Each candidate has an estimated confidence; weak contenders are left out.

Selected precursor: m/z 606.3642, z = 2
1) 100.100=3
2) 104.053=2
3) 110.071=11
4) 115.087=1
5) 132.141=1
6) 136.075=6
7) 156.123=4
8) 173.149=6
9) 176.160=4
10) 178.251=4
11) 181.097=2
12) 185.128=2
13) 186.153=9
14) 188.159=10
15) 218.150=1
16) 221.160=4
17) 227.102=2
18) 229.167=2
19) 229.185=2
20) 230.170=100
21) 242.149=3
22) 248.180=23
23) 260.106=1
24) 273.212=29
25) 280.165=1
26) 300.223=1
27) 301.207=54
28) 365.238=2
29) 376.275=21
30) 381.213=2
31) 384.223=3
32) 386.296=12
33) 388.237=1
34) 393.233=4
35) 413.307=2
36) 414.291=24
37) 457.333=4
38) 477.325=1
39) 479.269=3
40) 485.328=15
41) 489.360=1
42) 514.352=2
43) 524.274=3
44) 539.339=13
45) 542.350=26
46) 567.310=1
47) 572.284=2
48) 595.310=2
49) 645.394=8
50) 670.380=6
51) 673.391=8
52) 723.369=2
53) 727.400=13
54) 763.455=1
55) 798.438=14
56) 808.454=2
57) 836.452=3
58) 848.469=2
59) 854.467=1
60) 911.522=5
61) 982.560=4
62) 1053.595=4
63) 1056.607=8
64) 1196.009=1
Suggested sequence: (+229.16)-AIAGMYK(+229.16)
Chance of being right: 99%
Chemical formula: C50[13C]8H96N10[15N]2O13S
Theoretical neutral mass: 1210.7150 Da
Precursor error: -0.9 ppm
Matched intensity: 72%
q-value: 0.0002
Source protein: Protein PRRC1 (PRRC1, Q96M27)
Organism: Homo sapiens
Neutral mass: 1210.714 Da
Fragment annotation:
mz,ion
104.053,M immonium
136.075,Y immonium
185.128,internal-IA
230.170,cleaved tag
242.149,internal-IAG
260.106,internal-AGM
273.212,a1
301.207,b1
376.275,y1
386.296,a2
414.291,b2
457.333,a3
485.328,b3
514.352,a4
539.339,y2
542.350,b4
645.394,a5
670.380,y3
673.391,b5
727.400,y4
798.438,y5
808.454,a6
836.452,b6
911.522,y6

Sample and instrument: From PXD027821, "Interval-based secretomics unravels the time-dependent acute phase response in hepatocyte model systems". Sample source (organism): Homo sapiens. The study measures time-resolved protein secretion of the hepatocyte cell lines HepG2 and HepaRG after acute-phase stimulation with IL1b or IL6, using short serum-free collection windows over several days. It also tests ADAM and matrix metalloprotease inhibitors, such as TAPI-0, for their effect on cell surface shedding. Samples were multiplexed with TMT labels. Sample conditions: material: secretome (cell culture supernatant). Proteins were proteolysed with trypsin. Measured on Q Exactive.